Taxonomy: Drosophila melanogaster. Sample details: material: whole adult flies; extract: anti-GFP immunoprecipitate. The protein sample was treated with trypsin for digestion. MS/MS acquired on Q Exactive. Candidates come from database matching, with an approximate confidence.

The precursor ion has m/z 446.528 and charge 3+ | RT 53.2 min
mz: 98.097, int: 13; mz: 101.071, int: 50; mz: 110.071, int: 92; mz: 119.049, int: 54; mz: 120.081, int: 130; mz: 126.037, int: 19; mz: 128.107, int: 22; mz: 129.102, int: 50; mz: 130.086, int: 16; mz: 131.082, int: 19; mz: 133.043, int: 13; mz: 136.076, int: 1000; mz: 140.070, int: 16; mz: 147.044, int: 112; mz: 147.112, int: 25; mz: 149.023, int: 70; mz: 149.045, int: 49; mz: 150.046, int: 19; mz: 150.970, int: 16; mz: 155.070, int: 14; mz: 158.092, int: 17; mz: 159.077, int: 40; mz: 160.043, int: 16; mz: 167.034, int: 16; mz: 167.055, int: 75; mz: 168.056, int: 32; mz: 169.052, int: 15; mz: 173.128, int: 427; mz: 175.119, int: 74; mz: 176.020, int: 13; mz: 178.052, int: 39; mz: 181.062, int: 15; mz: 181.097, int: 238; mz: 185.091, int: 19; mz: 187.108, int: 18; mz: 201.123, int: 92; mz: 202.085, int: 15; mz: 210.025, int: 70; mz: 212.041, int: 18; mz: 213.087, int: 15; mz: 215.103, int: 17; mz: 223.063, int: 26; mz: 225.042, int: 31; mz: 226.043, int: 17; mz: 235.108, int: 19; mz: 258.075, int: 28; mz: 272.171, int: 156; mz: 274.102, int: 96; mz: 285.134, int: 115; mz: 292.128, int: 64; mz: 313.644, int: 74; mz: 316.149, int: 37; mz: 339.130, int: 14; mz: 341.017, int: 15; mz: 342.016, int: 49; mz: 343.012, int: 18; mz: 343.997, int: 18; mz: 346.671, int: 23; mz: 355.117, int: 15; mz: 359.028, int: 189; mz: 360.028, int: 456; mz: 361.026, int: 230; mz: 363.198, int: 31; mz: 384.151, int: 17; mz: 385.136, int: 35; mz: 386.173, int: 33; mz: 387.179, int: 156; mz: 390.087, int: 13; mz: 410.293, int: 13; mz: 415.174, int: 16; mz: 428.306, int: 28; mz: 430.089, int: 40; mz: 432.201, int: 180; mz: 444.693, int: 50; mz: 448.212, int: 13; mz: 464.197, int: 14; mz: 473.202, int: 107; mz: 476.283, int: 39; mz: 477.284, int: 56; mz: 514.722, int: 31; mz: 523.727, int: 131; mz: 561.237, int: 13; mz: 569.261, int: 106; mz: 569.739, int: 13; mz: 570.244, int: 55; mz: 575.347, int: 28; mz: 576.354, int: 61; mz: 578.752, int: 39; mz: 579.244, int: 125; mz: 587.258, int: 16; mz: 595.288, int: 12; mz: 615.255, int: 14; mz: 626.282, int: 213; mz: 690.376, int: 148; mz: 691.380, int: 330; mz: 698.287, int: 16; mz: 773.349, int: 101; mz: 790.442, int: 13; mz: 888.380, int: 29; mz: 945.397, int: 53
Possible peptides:
1. YQTGDFGHC(cam)PR [99%]
Elemental formula: C57H80N18O18S
Monoisotopic mass: 1336.5619 Da
Explained intensity: 46%
Bond coverage: 9 of 10
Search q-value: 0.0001
Residues whose order the peaks leave open: Y1-Q2
Peak assignments: y1 = 175.119, y2 = 272.171, y3 = 432.201, y4 = 569.261, y4^2 = 285.134, y5 = 626.282, y5^2 = 313.644, y6 = 773.349, y6^2 = 387.179, y7 = 888.380, y7^2 = 444.693, y8 = 945.397, y8^2 = 473.202, y9^2 = 523.727, b2 = 292.128, y1-NH3 = 158.092, y3-NH3 = 415.174, y8-H2O^2 = 464.197, y9-H2O^2 = 514.722, y10-H2O^2 = 578.752, y10-NH3^2 = 579.244, internal TG-CO = 131.082, internal TG = 159.077, internal TGD = 274.102, internal GHC(cam) = 355.117, Q immonium = 101.071, H immonium = 110.071, F immonium = 120.081, C(cam) immonium = 133.043, Y immonium = 136.076
Probably co-isolated: TVDVLTSR [z=2] - b2 = 201.123, b3 = 316.149, y3 = 363.198, y4 = 476.283, y5 = 575.347, y6 = 690.376